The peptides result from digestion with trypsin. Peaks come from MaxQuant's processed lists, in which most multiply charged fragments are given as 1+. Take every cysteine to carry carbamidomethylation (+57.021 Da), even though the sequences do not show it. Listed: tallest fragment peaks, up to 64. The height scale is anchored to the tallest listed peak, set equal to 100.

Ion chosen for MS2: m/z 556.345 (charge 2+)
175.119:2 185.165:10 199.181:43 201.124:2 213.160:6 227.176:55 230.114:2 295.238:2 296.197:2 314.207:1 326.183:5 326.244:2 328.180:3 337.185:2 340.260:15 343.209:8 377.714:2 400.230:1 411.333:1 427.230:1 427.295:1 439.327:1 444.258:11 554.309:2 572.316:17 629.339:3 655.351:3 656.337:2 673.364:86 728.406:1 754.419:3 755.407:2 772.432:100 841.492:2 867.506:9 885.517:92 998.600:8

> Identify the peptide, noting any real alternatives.
LLIVTQTPAR
Confidence in the match: very strong

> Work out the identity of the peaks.
y7 772.432
y8 885.517
y6 673.364
b2 227.176
a2 199.181
y5 572.316
b3 340.260
y4 444.258
int IV-CO 185.165
y8-H2O 867.506
y9 998.600
y3 343.209
int IV 213.160
y3-NH3 326.183
y7-H2O 754.419
y6-H2O++ 328.180
y6-H2O 655.351
y1 175.119
y6++ 337.185
y7-H2O++ 377.714
y6-NH3 656.337
int TQ 230.114
y7-NH3 755.407
int VT 201.124
int IVT-H2O 296.197
int LIV 326.244
y5-H2O 554.309
int IVT 314.207
a4 411.333
b4 439.327
y4-NH3 427.230
int LIVT 427.295

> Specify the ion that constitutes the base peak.
m/z 772.432 = y7; the last 7 residues (VTQTPAR), charge 1+.

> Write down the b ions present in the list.
b2, b3 and b4.

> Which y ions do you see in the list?
y1, y3, y4, y5, y6, y7, y8 and y9.

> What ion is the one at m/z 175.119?
The m/z 175.119 peak is y1, meaning the last residue (R), charge 1+.